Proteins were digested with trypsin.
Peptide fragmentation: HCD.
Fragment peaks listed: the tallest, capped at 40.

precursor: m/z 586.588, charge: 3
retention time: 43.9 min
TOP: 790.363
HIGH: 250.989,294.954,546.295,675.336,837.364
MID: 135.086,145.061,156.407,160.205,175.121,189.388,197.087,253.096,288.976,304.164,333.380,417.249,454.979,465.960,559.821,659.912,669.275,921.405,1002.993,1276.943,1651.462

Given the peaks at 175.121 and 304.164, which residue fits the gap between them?
Peak-to-peak difference 129.043; matches glutamate (E), residue mass 129.043.

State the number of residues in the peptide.
15 residues.

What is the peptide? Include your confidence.
GDLMHDPAMDEELER
Estimated confidence: firm

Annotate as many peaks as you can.
145.061  a2
175.121  y1
253.096  int. HD
304.164  y2
417.249  y3
546.295  y4
669.275  b6
675.336  y5
790.363  y6
837.364  b8
921.405  y7

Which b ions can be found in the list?
b6 and b8.

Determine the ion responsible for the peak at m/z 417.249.
m/z 417.249 is labelled y3, which refers to the last 3 residues (LER), charge 1+.

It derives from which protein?
Centriolar satellite-associated tubulin polyglutamylase complex regulator 1 (CSTPP1, Q9H6J7), residues 259 to 273.